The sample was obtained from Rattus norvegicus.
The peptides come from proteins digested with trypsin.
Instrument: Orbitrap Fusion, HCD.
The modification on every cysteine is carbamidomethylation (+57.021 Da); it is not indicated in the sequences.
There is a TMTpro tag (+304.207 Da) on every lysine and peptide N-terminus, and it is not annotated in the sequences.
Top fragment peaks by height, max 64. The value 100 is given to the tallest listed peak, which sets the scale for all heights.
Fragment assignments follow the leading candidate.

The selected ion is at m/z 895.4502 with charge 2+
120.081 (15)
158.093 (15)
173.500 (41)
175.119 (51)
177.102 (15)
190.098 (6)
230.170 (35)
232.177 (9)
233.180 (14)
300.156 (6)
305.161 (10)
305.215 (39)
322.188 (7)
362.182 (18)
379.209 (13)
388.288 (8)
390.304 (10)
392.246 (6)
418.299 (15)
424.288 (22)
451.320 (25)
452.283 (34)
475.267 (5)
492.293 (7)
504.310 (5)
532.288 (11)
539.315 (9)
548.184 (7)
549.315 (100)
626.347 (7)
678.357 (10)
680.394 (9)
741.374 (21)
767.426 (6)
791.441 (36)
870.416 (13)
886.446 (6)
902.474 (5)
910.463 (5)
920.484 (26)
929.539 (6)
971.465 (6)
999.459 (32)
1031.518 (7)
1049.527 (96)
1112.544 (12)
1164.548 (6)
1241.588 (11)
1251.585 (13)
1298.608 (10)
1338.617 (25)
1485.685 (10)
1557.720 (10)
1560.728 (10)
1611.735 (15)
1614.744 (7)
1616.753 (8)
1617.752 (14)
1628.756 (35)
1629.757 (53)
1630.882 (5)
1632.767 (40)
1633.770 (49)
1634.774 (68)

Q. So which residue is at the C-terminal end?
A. Arginine, written R.

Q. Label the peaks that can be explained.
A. [(175.12, "y1"), (322.19, "y2"), (379.21, "y3"), (492.29, "y4"), (549.32, "y5"), (678.36, "y6"), (791.44, "y7"), (920.48, "y8"), (1049.53, "y9"), (1164.55, "y10"), (1251.59, "y11"), (1338.62, "y12"), (452.28, "b1"), (539.32, "b2"), (626.35, "b3"), (741.37, "b4"), (870.42, "b5"), (999.46, "b6"), (1112.54, "b7"), (1241.59, "b8"), (1298.61, "b9"), (158.09, "y1-NH3"), (305.16, "y2-NH3"), (362.18, "y3-NH3"), (475.27, "y4-NH3"), (532.29, "y5-NH3"), (902.47, "y8-H2O"), (1031.52, "y9-H2O"), (424.29, "a1"), (971.47, "a6"), (886.45, "precursor-H2O++"), (300.16, "internal LEG"), (120.08, "immonium F"), (305.22, "tag ion")]

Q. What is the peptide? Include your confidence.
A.
* FSSDEELEGLGFR (99%)

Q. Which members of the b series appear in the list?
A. b1, b2, b3, b4, b5, b6, b7, b8 and b9.

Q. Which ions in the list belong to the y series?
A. y1, y2, y3, y4, y5, y6, y7, y8, y9, y10, y11 and y12.